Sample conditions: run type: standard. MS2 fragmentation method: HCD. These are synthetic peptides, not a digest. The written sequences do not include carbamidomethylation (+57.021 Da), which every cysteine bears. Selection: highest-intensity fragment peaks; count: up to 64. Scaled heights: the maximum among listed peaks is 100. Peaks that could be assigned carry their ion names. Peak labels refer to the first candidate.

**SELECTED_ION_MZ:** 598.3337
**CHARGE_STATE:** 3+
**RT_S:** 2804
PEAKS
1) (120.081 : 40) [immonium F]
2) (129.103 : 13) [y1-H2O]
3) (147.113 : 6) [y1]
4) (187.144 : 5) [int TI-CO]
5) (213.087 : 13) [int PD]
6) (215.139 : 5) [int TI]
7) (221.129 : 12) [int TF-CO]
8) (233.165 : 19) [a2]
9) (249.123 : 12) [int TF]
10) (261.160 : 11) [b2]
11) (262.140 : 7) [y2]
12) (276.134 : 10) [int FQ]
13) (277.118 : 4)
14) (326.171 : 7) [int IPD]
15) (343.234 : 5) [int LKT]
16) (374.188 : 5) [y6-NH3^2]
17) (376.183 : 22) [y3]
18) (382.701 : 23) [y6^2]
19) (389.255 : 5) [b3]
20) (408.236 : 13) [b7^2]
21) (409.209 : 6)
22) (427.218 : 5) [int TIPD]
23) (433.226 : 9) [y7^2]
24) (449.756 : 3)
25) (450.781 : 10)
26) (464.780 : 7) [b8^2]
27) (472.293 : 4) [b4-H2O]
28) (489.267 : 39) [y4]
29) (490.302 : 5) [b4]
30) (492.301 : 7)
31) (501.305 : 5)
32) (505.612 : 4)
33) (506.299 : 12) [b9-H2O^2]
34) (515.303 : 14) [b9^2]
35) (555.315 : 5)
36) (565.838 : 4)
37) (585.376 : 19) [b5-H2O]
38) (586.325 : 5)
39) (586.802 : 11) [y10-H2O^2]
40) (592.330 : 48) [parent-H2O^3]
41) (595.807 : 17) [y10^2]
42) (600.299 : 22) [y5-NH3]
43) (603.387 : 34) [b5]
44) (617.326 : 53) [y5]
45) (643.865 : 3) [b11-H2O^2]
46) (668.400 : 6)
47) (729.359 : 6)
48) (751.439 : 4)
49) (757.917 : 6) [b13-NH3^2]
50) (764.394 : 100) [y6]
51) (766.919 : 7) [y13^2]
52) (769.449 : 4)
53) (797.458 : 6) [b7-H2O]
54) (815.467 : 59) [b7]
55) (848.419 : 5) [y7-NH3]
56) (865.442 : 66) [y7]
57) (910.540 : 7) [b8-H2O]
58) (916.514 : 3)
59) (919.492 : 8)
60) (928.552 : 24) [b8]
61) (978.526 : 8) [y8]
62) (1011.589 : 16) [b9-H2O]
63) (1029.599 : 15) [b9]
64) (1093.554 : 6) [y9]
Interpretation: FLKTIPDLTFQLNDK
Match confidence: very high
Mods: none
Cleavages seen: 13 of 14